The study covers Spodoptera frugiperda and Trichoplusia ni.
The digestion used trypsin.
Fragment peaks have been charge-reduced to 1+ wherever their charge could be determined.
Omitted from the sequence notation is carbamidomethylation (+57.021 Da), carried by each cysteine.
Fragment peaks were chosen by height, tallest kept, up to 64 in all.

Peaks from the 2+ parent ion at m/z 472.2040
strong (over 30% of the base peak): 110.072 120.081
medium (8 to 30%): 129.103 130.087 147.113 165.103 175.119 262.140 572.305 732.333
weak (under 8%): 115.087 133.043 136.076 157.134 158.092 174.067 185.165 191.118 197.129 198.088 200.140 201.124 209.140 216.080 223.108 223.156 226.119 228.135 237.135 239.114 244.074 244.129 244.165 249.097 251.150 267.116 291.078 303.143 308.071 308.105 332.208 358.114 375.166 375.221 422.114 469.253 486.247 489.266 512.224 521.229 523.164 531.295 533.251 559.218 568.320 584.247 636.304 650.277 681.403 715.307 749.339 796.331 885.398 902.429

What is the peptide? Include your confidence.
FCM(+15.99)NLDK (0.99)

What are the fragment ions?
| m/z | ion |
|---|---|
| 147.113 | y1 +K |
| 262.140 | y2 +D |
| 375.221 | y3 +L |
| 489.266 | y4 +N |
| 636.304 | y5 +M(+15.99) |
| 796.331 | y6 +C |
| 308.105 | b2 +FC |
| 129.103 | y1-H2O |
| 130.087 | y1-NH3 |
| 244.129 | y2-H2O |
| 572.305 | y5-CH4SO |
| 732.333 | y6-CH4SO |
| 200.140 | int NL-CO |
| 228.135 | int NL |
| 308.071 | int CM(+15.99) |
| 375.166 | int M(+15.99)NL |
| 422.114 | int CM(+15.99)N |
| 120.081 | F immonium |
| 133.043 | C(cam) immonium |

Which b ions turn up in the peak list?
b2.

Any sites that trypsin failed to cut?
No site was missed.

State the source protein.
Protein phosphatase PP2A regulatory subunit A (LOC118270367, A0A9R0D6C8, Spodoptera frugiperda), residues 311 to 317; number of other genes with the same peptide: 2.

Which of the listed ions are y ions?
y1, y2, y3, y4, y5 and y6.